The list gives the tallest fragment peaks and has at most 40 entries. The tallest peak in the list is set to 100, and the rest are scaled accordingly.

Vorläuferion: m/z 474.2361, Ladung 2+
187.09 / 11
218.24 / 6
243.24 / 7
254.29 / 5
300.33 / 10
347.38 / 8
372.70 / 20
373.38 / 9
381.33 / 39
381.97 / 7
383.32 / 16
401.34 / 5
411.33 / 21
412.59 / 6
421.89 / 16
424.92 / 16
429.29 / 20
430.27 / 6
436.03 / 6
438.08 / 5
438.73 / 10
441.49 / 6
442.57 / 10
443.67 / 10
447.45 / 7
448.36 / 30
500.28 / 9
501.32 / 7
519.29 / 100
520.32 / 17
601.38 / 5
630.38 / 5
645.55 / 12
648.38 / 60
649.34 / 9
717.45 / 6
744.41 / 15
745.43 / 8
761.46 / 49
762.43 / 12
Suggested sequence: ADLEATEAK
P(correct): 0.99
Modifications: none; Precursor error: -3.3 ppm; Explained intensity: 71%; Bonds covered: 7 of 8; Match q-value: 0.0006; Protein match: Imelysin-like domain-containing protein (PP_0913, Q88PD7); Residues: 371-379; Residues the ladder does not order: A8-K9
Matched peaks: b(2) = 187.09, y(2) = 218.24, b(3) = 300.33, y(3) = 347.38, y(7) 2+ = 381.33, b(4)-H2O = 411.33, b(4) = 429.29, y(8) 2+ = 438.73, y(4) = 448.36, b(5) = 500.28, y(5) = 519.29, y(5) 13C = 520.32, b(6) = 601.38, y(6)-H2O = 630.38, y(6) = 648.38, y(6) 13C = 649.34, y(7)-NH3 = 744.41, y(7)-NH3 13C = 745.43, y(7) = 761.46, y(7) 13C = 762.43

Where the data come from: Sample source (organism): Pseudomonas putida KT2440. The sample: strain: KT2440; material: PHA granules; medium: M63 nitrogen-limited minimal medium with 15 mM sodium octanoate; time: 24 hours; extract: sucrose gradient granule isolation. The protease here was trypsin. Peptides were fragmented with CID and the spectra were recorded on LTQ Orbitrap Velos. Expect fragment mass errors of up to 0.5 m/z.